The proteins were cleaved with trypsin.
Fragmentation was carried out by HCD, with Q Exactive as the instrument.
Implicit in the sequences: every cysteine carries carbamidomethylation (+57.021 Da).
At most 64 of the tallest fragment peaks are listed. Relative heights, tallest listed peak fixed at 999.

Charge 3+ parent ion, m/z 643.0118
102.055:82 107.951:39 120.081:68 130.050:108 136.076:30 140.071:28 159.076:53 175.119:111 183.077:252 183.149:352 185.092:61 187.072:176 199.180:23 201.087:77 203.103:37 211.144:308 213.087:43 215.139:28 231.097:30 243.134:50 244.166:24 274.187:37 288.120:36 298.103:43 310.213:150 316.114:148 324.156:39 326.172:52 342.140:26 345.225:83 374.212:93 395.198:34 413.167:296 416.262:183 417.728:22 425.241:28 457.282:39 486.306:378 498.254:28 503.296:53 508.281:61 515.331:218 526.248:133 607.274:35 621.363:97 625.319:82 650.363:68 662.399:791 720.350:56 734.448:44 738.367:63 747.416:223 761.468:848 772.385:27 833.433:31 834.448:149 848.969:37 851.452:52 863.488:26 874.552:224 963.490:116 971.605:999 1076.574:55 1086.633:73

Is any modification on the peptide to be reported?
No, there is none to report.

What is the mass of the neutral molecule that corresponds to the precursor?
1926.014 Da = 3 × (m/z − 1.00728).

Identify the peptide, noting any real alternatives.
ETPPEALILESPFTNIR
How sure: almost certain
Also possible: -

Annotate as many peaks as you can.
102.055  a1
120.081  imm. F
175.119  y1
203.103  a2
213.087  b2-H2O
231.097  b2
374.212  y6++
417.728  y7++
503.296  y4
607.274  b6-H2O
650.363  y5
720.350  b7-H2O
738.367  b7
747.416  y6
834.448  y7
848.969  y15++
851.452  b8
963.490  y8
1076.574  y9

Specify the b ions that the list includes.
b2, b7 and b8.

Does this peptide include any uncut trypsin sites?
Zero missed sites.

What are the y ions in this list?
y1, y4, y5, y6, y7, y8, y9 and y15.

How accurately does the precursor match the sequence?
Calculation gives m/z 643.0106, hence an error of +1.9 ppm.